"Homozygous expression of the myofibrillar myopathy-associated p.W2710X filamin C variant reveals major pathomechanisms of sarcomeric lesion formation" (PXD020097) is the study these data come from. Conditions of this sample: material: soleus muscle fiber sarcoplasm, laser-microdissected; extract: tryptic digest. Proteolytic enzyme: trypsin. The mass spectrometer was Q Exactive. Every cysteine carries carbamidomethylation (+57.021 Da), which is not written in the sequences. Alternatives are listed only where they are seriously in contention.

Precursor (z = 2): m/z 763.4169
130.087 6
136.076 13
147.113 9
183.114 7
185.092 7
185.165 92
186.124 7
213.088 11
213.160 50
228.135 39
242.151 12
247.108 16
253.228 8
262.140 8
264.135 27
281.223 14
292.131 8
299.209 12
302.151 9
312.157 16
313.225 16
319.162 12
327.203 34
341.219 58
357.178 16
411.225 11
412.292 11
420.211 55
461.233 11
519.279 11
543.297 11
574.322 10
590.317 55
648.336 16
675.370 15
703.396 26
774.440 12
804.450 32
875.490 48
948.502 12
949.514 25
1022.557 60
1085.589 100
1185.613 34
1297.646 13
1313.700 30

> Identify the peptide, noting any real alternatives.
1. VIQYFATIAVTGDK [99%]

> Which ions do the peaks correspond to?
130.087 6 y1-NH3
136.076 13 imm(Y)
147.113 9 y1
183.114 7 ?
185.092 7 ?
185.165 92 a2
186.124 7 ?
213.088 11 ?
213.160 50 b2
228.135 39 ?
242.151 12 int(IQ)
247.108 16 ?
253.228 8 ?
262.140 8 y2
264.135 27 int(QY-CO)
281.223 14 ?
292.131 8 int(QY)
299.209 12 ?
302.151 9 ?
312.157 16 ?
313.225 16 a3
319.162 12 y3
327.203 34 ?
341.219 58 b3
357.178 16 ?
411.225 11 ?
412.292 11 ?
420.211 55 y4
461.233 11 ?
519.279 11 y5
543.297 11 ?
574.322 10 ?
590.317 55 y6
648.336 16 y12-H2O++
675.370 15 ?
703.396 26 y7
774.440 12 ?
804.450 32 y8
875.490 48 y9
948.502 12 ?
949.514 25 ?
1022.557 60 y10
1085.589 100 ?
1185.613 34 y11
1297.646 13 ?
1313.700 30 ?
Another precursor seems to contribute: VLGGLPDVVTIQEGK [z=2] - 327.203 b4 | 574.322 y5 | 675.370 y6 | 774.440 y7 | 1085.589 y10